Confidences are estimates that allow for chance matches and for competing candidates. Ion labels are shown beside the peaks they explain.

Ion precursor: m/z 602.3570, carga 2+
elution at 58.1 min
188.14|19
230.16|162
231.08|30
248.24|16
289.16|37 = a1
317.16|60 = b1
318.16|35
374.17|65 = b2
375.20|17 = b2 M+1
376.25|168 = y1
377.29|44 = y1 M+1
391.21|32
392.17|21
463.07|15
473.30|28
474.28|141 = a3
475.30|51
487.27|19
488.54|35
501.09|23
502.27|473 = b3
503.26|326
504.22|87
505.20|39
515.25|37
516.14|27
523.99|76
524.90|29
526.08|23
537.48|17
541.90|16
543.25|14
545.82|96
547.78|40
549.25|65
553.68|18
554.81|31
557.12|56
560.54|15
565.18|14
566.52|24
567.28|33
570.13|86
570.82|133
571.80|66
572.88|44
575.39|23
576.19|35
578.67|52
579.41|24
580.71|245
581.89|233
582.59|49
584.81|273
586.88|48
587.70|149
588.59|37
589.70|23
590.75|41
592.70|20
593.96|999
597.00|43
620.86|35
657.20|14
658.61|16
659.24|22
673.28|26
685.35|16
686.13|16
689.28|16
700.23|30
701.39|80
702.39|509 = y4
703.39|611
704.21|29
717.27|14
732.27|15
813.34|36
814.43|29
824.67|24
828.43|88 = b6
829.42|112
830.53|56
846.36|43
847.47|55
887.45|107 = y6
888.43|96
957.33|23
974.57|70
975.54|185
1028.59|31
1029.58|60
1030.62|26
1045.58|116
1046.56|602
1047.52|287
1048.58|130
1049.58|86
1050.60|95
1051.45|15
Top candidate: (tmt)-SGQPTQK(tmt) 0.85
Monoisotopic mass: 1202.7025 Da
Mass error: -2.5 ppm
Explained intensity: 19%
Bond coverage: 4 of 6
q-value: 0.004

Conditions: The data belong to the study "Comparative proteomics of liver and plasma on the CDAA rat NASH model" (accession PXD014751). The biological material was derived from Rattus norvegicus. The digesting enzyme was trypsin. Data were collected with CID fragmentation on Orbitrap Fusion Lumos. Fragment tolerance: 0.5 m/z.